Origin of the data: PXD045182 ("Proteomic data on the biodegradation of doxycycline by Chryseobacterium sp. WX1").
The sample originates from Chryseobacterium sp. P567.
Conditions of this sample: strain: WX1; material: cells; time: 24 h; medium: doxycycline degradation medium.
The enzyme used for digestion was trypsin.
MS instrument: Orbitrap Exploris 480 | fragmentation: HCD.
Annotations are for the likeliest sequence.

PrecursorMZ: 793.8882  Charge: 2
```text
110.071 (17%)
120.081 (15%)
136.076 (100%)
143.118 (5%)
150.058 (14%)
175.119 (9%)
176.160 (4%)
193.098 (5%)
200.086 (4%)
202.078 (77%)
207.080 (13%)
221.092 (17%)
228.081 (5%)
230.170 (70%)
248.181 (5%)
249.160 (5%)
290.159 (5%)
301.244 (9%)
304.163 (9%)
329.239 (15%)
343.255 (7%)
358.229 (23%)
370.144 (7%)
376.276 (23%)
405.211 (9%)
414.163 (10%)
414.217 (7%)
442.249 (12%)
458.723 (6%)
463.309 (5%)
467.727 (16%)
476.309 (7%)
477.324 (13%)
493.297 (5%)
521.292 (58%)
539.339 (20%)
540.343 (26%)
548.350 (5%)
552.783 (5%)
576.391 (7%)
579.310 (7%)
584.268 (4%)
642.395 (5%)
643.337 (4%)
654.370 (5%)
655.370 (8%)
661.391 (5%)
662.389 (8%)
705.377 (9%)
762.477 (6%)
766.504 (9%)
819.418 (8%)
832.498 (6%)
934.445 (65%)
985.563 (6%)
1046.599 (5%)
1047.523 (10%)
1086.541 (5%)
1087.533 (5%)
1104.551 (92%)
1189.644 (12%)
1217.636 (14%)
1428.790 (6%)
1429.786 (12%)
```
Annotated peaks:
imm Y: 136.076
y1: 150.058
int YG-CO: 193.098
y2: 207.080
int YG: 221.092
tag ion: 230.170
b1: 358.229
y3: 370.144
int PSND: 414.163
a2: 493.297
b2: 521.292
int PSNDLG: 584.268
b4: 705.377
b5: 819.418
b6: 934.445
b7: 1047.523
b8-H2O: 1086.541
b8-NH3: 1087.533
b8: 1104.551
a9: 1189.644
b9: 1217.636
Likeliest peptide: (+229.16)-QYPSNDLGIYGM (99%)
PTMs: a TMT 6/10/11-plex tag on the N-terminus | Elemental formula: C68[13C]4H108N15[15N]O22S | Precursor error: -1.9 ppm | Explained intensity: 55% | Cleavages seen: 10 of 11 | Measured neutral mass: 1585.762 Da